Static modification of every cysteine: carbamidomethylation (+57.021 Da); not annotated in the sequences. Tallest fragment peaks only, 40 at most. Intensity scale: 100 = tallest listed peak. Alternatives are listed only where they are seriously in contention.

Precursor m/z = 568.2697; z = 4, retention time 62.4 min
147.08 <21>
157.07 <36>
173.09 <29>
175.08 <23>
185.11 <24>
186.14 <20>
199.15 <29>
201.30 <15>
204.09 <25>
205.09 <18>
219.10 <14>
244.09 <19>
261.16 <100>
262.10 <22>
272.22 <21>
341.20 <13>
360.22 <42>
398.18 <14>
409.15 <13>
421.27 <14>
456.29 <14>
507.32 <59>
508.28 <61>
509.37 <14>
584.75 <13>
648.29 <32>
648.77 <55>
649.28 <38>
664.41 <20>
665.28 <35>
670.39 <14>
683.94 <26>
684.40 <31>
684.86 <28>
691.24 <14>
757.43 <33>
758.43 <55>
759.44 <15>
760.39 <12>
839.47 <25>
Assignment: AAEHQFRPTGAEAM[Oxidation]SYFVGGK 99%
Modified residues: oxidation on M14; Calculated mass: 2269.0586 Da; Precursor error: -3.9 ppm; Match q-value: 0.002; Source protein: Uncharacterized protein (AB1Y20_011375, A0AB34IPZ0); Position in protein: 619-639; Observed mass: 2269.050 Da; Order not shown by the fragments: A1-E3, Q5-E12
Peak identities: y1 = 147.08; y2 = 204.09; a3 or y3-NH3 = 244.09; y3 = 261.16; b3 = 272.22; y4 = 360.22; b4 = 409.15; y5 = 507.32; b12^2 = 648.77; y6 = 670.39; b13^2 = 683.94; y7 = 757.43

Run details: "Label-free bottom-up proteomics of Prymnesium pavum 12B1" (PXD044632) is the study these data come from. The biological source of the sample is Prymnesium parvum. Recorded for this sample: strain: 12B1; material: lyophilized cell pellet; extract: tryptic peptides (urea/SDS lysate). Enzymatic digestion was performed using trypsin. Tandem mass spectra were obtained on Orbitrap Fusion by means of HCD fragmentation. Expect fragment mass errors of up to 0.5 m/z.